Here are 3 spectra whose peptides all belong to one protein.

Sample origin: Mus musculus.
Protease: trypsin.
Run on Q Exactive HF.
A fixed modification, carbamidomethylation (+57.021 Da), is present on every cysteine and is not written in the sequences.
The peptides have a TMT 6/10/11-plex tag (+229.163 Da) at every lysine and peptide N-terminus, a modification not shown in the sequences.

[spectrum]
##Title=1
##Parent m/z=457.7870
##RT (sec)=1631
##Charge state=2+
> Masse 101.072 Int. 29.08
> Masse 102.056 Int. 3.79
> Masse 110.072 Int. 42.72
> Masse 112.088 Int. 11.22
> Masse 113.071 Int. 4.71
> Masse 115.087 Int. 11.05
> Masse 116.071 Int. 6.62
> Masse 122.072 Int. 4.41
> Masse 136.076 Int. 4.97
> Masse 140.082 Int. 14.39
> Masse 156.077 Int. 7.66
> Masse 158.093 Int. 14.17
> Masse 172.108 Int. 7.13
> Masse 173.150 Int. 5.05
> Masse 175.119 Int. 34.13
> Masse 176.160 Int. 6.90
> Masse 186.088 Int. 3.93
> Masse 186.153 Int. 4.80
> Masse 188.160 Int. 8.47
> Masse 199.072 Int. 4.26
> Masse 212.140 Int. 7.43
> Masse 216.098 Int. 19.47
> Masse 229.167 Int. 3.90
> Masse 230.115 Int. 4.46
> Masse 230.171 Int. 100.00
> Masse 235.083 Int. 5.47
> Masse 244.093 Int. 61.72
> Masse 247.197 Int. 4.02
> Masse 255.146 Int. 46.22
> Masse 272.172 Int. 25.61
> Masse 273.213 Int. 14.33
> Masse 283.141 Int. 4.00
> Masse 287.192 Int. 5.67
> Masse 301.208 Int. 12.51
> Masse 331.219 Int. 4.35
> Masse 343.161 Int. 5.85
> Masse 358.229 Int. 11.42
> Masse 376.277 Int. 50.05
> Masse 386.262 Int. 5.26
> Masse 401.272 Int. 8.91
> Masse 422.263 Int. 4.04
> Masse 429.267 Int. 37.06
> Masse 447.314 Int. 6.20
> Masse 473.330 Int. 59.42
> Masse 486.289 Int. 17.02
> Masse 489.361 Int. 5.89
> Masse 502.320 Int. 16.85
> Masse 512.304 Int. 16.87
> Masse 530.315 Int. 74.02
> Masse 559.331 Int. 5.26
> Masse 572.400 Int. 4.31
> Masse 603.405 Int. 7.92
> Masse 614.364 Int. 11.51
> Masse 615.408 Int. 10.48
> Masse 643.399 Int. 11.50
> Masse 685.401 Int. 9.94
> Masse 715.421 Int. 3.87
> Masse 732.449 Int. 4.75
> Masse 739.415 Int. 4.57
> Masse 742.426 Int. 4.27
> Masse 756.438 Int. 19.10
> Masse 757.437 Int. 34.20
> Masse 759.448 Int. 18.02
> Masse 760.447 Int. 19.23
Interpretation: AGATIPR, probability 95%
Peak identities:
112.088	immonium R-NH3
158.093	y1-NH3+
175.119	y1+
230.115	internal-GAT
230.171	tag ion
255.146	y2-NH3+
272.172	y2+
273.213	a1+
301.208	b1+
358.229	b2+
401.272	a3+
429.267	b3+
502.320	a4+
512.304	b4-H2O+
530.315	b4+
614.364	y6+
615.408	a5+
643.399	b5+

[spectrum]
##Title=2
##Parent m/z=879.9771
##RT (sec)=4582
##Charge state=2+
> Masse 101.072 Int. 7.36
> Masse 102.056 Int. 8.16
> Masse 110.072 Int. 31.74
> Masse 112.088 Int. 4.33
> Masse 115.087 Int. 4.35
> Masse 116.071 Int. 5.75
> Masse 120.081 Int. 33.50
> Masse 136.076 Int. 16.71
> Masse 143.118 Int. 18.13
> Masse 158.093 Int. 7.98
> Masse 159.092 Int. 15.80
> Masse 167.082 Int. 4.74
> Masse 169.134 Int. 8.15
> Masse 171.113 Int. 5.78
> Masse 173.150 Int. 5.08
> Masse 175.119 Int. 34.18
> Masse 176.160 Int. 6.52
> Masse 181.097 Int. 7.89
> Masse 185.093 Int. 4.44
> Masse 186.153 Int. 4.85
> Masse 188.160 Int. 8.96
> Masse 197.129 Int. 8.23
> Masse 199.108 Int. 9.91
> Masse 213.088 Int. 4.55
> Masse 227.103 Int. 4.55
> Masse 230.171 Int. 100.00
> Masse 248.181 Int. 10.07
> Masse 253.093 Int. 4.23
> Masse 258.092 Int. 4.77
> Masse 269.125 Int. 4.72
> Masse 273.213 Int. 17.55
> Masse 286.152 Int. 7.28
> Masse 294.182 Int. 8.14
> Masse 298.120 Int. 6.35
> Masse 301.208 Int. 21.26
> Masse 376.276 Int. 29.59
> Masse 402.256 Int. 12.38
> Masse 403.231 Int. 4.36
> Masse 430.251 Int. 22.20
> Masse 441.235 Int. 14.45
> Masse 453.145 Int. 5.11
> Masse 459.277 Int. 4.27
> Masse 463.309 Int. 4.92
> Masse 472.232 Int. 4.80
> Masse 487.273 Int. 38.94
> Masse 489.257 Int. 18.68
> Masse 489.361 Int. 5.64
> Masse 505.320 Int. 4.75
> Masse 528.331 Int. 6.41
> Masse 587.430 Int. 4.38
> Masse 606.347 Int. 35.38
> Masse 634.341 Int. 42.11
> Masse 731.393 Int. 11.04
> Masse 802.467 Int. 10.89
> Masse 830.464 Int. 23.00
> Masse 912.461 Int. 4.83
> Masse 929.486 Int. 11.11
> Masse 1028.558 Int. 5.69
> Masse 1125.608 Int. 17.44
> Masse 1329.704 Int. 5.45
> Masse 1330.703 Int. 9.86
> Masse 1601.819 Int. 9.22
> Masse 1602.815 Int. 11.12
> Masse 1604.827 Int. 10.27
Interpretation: AEGFPVPTIEWQR, probability 99%
Peak identities:
101.072	immonium Q
102.056	immonium E
112.088	immonium R-NH3
120.081	immonium F
158.093	y1-NH3+
159.092	immonium W
169.134	internal-PV-CO
171.113	internal-PT-CO
175.119	y1+
181.097	internal-PT-H2O
197.129	internal-PV
199.108	internal-PT
230.171	tag ion
273.213	a1+
286.152	y2-NH3+
294.182	internal-PVP
301.208	b1+
402.256	a2+
430.251	b2+
441.235	internal-PTIE
459.277	a3+
472.232	y3-NH3+
487.273	b3+
489.257	y3+
606.347	a4+
634.341	b4+
731.393	b5+
802.467	a6+
830.464	b6+
912.461	y7-NH3+
929.486	y7+
1028.558	b8+
1125.608	y9+
1329.704	y11+

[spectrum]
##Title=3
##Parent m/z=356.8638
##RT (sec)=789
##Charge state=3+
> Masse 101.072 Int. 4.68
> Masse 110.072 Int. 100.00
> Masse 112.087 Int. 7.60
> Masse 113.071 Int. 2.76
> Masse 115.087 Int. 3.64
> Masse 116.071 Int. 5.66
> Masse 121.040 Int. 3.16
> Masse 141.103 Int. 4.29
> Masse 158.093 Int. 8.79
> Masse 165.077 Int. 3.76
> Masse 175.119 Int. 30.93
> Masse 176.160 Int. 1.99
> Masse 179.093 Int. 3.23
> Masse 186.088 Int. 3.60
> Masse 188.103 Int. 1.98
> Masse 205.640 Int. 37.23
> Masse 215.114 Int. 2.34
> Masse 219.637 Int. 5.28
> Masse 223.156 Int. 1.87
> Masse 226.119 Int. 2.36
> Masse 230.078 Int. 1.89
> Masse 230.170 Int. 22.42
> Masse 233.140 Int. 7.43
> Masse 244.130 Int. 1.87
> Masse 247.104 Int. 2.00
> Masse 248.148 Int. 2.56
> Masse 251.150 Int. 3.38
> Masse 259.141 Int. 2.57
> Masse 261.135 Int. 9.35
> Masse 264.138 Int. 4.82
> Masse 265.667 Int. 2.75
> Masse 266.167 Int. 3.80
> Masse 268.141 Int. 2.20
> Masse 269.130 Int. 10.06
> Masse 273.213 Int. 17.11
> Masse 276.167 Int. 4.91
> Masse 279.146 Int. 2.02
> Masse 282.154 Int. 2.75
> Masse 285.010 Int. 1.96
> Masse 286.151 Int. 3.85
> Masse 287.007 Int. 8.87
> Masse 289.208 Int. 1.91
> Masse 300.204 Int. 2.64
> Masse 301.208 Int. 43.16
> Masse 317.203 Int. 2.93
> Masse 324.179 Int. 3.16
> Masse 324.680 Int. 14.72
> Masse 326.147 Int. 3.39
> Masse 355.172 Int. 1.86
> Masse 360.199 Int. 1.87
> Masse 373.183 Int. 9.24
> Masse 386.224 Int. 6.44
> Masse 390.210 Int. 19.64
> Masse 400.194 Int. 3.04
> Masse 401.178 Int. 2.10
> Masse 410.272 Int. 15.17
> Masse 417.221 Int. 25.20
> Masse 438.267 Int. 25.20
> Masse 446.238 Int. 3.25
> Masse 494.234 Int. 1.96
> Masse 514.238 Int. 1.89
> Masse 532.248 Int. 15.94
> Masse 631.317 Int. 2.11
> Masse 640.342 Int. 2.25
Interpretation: AHVDGGQR, probability 99%
Peak identities:
101.072	immonium Q
110.072	immonium H
112.087	immonium R-NH3
158.093	y1-NH3+
175.119	y1+
186.088	internal-GQ
219.637	b2++
230.078	internal-DGG
230.170	tag ion
273.213	a1+
286.151	y2-NH3+
301.208	b1+
360.199	y3+
400.194	y4-NH3+
410.272	a2+
417.221	y4+
438.267	b2+
514.238	y5-H2O+
532.248	y5+
631.317	y6+

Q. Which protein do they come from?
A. Papilin (Papln, Q9EPX2).

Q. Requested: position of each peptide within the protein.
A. AHVDGGQR (818-825), AGATIPR (838-844), AEGFPVPTIEWQR (1067-1079).

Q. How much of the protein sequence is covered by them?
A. Residues covered: 28; residues in the protein: 1280; coverage: 2%.